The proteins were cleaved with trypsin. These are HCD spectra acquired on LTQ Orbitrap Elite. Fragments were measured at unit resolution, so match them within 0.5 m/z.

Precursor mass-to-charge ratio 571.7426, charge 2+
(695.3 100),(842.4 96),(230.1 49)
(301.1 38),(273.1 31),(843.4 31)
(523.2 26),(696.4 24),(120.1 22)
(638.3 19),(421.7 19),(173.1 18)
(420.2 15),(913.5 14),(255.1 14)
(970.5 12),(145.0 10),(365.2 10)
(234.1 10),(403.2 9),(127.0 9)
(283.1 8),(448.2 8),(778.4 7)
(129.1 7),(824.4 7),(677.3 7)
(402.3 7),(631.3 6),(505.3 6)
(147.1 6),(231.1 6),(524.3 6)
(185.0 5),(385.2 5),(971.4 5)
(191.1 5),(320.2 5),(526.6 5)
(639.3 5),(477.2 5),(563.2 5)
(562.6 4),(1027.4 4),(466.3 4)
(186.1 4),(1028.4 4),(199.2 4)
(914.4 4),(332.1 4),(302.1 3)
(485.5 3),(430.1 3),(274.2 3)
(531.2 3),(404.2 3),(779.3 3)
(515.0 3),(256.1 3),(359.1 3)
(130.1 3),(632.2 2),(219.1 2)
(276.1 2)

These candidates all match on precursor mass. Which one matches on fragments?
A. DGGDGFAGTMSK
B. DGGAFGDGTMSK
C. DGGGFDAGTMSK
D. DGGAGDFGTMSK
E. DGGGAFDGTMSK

Candidate B. Matching b and y ions: 14 for A, 20 for B, 13 for C, 16 for D and 15 for E.

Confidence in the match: 95%
Assignments:
- 147.1: y1
- 234.1: y2
- 365.2: y3
- 466.3: y4
- 523.2: y5
- 638.3: y6
- 695.3: y7
- 842.4: y8
- 421.7: y8(2+)
- 913.5: y9
- 970.5: y10
- 1027.4: y11
- 173.1: b2
- 230.1: b3
- 301.1: b4
- 448.2: b5
- 778.4: b9
- 129.1: y1-18
- 824.4: y8-18
- 283.1: b4-18
- 430.1: b5-18
- 145.0: a2
- 273.1: a4
- 420.2: a5
- 120.1: immonium F
- 524.3: y5 13C
- 639.3: y6 13C
- 696.4: y7 13C
- 779.3: b9 13C
- 843.4: y8 13C
- 914.4: y9 13C
- 971.4: y10 13C